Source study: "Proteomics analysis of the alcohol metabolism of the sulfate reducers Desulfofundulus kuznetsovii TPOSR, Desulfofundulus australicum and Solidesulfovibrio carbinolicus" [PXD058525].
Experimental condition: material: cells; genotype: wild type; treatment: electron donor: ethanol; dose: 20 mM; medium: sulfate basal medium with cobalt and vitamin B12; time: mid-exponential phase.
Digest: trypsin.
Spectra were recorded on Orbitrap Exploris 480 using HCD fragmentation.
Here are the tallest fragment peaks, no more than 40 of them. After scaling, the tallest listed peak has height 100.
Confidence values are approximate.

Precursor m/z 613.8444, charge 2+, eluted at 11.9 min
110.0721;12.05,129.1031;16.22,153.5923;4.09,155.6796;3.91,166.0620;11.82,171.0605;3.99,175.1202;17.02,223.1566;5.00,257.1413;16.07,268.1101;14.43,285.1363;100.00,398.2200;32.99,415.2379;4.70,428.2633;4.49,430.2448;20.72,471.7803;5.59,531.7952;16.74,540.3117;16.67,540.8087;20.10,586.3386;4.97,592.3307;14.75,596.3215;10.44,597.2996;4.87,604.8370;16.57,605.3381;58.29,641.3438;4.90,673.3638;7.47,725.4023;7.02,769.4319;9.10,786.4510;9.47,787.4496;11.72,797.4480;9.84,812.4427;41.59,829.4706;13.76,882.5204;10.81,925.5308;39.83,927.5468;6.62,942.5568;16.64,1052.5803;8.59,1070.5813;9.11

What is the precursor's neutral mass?
The expression (m/z − 1.00728) × 2 evaluates to 1225.674 Da.

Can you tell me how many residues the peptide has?
11 amino acid residues.

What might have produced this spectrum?
FHISGVRPTGR
Confidence: almost certain

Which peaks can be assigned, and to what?
175.1202: y1; 430.2448: y4; 829.4706: y8; 415.2379: y8²⁺; 942.5568: y9; 471.7803: y9²⁺; 540.3117: y10²⁺; 285.1363: b2; 398.2200: b3; 641.3438: b6; 797.4480: b7; 1052.5803: b10; 725.4023: y7-NH3; 812.4427: y8-NH3; 925.5308: y9-NH3; 531.7952: y10-NH3²⁺; 257.1413: a2; 604.8370: parent-H2O²⁺; 605.3381: parent-NH3²⁺; 110.0721: immonium H; 540.8087: y10²⁺ iso1

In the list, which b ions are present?
b2, b3, b6, b7 and b10.

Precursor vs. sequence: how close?
The expected m/z is 613.8413, making the error +5.1 ppm.

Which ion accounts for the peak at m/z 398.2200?
m/z 398.2200 is b3: the first 3 residues (FHI), charge 1+.